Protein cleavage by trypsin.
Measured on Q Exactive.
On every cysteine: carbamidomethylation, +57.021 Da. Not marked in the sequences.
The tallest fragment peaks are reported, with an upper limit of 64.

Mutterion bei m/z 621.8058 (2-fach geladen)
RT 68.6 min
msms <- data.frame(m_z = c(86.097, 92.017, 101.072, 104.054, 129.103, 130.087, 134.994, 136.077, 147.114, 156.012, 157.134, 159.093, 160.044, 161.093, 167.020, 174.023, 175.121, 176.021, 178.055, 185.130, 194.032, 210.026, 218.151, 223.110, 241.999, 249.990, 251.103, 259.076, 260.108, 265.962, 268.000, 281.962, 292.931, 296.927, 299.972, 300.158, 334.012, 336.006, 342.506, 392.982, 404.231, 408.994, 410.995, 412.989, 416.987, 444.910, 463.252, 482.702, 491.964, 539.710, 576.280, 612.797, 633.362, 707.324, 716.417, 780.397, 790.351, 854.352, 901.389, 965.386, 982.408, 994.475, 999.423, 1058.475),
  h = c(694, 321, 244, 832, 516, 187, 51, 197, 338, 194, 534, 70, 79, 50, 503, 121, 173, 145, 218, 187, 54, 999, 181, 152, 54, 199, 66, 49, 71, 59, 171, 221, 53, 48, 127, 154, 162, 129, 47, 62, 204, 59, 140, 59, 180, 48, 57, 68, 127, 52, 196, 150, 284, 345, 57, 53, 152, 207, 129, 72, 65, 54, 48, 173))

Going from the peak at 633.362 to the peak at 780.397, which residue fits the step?
A residue mass of 147.035, that of methionine (M) with oxidation, matches the observed gap of 147.035.

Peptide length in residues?
12 amino acid residues.

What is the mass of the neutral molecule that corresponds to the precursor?
Subtract 1.00728 from the m/z and multiply the result by 2: 1241.597 Da.

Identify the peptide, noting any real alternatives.
ALDYM[Oxidation]GLSAGTK (prob. 0.99)

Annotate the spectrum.
86.097: Imm-L/I
104.054: Imm-M
129.103: y1-18
130.087: y1-17
136.077: Imm-Y
147.114: y1
157.134: a2
185.130: b2
300.158: b3
463.252: y5
633.362: y7
780.397: y8
Another precursor seems to contribute: AGMQM[Oxidation]MGDWAK/2 at m/z 621.26, with y2 218.151, b3 260.108, y3 404.231, y5 576.280, y6 707.324